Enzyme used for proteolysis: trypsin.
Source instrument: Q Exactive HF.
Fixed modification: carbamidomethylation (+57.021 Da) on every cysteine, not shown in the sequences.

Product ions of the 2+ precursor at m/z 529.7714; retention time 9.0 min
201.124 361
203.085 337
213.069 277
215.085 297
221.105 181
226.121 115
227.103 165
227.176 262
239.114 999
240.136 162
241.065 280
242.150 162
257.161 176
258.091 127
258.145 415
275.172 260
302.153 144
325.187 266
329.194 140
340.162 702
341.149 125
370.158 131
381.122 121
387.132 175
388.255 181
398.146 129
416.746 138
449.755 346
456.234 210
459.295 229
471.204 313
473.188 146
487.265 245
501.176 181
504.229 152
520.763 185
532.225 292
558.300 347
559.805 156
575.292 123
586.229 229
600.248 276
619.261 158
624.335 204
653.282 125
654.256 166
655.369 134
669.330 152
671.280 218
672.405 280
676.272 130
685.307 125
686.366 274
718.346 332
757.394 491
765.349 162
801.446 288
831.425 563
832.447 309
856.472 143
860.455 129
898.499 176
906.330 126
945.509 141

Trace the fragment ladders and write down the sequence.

The precursor ion (m/z 529.7714, charge 2+) has a neutral mass of 1057.528 Da.

y-ion series, C-terminus onward, starting at 19.018 (water plus a proton):
y2 275.172: +256.154 = a gap that may be K + Q (this step gives no order)
y3 388.255: +113.083 = L/I
y4 459.295: +71.040 = A
y6 672.405: +213.110 = a gap that may be G + R, or N + V (this step gives no order)
y7 801.446: +129.041 = E
y8 898.499: +97.053 = P
Last y ion to MH+: 160.04 = C(+57.02)

Stepping through the b ions from the N-terminus, beginning from a proton (1.007):
b2 258.091: +257.084 = a gap that may be C(+57.02) + P, or E + Q (this step gives no order)
b3 387.132: +129.041 = E
b4 501.176: +114.044 = N
b5 600.248: +99.072 = V
b6 671.280: +71.032 = A
Between the last b ion and the whole peptide (MH+ - H2O): 369.24 = a gap of unknown composition

Partial sequence: CPENVAL<256.154>. L stands for leucine or isoleucine, which have the same mass.

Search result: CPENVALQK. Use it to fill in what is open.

The gap of 256.154 is QK, calculated 256.154.
Calculated mass 1057.523 Da; observed 1057.528 Da.

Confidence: 99%
Identified fragments: 258.145 is y2-NH3; 449.755 is y8²⁺; 801.446 is y7; 672.405 is y6; 600.248 is b5; 275.172 is y2; 459.295 is y4; 671.280 is b6; 624.335 is int. PENVAL; 520.763 is precursor-H2O²⁺; 501.176 is b4; 388.255 is y3; 257.161 is y2-H2O; 898.499 is y8; 387.132 is b3; 654.256 is b6-NH3; 655.369 is y6-NH3; 258.091 is b2